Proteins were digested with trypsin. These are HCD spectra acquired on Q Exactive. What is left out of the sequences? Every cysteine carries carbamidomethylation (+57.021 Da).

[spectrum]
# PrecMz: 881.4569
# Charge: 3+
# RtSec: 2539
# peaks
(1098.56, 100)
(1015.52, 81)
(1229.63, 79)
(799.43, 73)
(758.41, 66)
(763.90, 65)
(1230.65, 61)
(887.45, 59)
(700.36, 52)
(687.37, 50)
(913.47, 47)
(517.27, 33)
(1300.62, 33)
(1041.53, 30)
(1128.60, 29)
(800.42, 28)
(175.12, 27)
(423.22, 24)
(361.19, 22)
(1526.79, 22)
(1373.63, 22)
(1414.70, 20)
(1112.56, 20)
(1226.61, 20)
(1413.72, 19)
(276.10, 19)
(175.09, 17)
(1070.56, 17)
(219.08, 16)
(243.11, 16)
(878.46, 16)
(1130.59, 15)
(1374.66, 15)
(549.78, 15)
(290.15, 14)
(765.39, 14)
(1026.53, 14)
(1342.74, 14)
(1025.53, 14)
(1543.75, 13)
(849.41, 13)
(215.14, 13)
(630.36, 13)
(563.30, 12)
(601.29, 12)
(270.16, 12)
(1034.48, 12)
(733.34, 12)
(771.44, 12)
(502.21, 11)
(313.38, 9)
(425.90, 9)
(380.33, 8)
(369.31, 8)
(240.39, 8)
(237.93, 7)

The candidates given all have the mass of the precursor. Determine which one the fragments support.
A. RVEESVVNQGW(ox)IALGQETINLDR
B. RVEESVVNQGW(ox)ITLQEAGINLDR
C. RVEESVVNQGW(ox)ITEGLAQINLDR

B; RVEESVVNQGW(ox)ITLQEAGINLDR. The b and y ion matches total 15 for A, 21 for B and 17 for C.

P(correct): 90%
Fragment assignments: y1 = 175.12, int. IT = 215.14, int. NQ = 243.11, y2 = 290.15, int. NQGW(ox) = 502.21, y4 = 517.27, b10(2+) = 549.78, b5 = 601.29, y5 = 630.36, y6 = 687.37, b6 = 700.36, y7 = 758.41, y13-H2O(2+) = 763.90, a7 = 771.44, b7 = 799.43, b15(2+) = 878.46, y8 = 887.45, b8 = 913.47, y9 = 1015.52, b9 = 1041.53, a10 = 1070.56, b10 = 1098.56, y10 = 1128.60, y11 = 1229.63, b11 = 1300.62, y12 = 1342.74, b12 = 1413.72, y13-H2O = 1526.79